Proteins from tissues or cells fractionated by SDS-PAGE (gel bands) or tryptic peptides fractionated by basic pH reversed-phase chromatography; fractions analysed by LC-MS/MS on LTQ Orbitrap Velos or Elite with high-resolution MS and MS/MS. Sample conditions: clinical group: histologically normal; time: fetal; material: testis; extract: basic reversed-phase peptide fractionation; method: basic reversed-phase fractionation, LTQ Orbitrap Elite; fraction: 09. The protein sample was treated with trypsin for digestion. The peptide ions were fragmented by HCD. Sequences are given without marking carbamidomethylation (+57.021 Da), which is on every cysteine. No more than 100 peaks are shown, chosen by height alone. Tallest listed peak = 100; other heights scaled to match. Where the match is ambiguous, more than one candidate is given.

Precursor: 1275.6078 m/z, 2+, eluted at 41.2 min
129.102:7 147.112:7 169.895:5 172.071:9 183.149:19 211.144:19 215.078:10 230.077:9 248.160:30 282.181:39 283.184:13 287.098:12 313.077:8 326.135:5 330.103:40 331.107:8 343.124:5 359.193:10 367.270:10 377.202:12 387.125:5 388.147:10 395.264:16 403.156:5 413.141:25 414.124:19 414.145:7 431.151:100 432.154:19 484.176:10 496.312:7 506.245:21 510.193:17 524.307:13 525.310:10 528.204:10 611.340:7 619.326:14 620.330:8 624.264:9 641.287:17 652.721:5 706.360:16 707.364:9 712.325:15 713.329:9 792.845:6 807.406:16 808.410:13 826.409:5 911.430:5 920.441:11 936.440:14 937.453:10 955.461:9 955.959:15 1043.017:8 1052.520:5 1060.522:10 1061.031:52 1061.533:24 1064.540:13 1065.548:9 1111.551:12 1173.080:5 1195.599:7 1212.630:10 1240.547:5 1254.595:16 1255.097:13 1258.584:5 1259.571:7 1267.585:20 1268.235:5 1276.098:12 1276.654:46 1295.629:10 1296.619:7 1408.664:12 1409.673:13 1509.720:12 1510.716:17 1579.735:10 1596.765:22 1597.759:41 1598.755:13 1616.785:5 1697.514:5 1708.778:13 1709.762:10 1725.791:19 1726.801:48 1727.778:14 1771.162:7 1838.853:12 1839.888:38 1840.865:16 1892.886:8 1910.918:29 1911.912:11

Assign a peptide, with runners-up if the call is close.
(+43.01)-GNDTPLALESTNTEKETSLEETK, almost certain, 99%

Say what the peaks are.
y1-18 (129.102) | y1 (147.112) | internal PL-28 (183.149) | internal PL (211.144) | b2 (215.078) | internal ND (230.077) | y2 (248.160) | internal PLA (282.181) | internal PLA iso1 (283.184) | b3-17 (313.077) | b3 (330.103) | b3 iso1 (331.107) | y3-18 (359.193) | y3 (377.202) | internal PLAL (395.264) | a4 (403.156) | b4-18 (413.141) | b4-17 (414.124) | b4-18 iso1 (414.145) | b4 (431.151) | b4 iso1 (432.154) | y4 (506.245) | b5-18 (510.193) | internal PLALE (524.307) | internal PLALE iso1 (525.310) | b5 (528.204) | internal PLALES (611.340) | y5 (619.326) | y5 iso1 (620.330) | b6-17 (624.264) | b6 (641.287) | y6 (706.360) | y6 iso1 (707.364) | b7 (712.325) | b7 iso1 (713.329) | y7 (807.406) | y7 iso1 (808.410) | y16-17^2 (911.430) | y8 (936.440) | y17^2 (955.461) | y17^2 iso1 (955.959) | y19^2 (1060.522) | y9 (1064.540) | y9 iso1 (1065.548) | y12 (1408.664) | y12 iso1 (1409.673) | y13 (1509.720) | y13 iso1 (1510.716) | y14-17 (1579.735) | y14 (1596.765) | y14 iso1 (1597.759) | y14 iso2 (1598.755) | y15-17 (1708.778) | y15 (1725.791) | y17-17 (1892.886)

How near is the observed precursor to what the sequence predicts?
Expected m/z 1275.6063; deviation +1.2 ppm.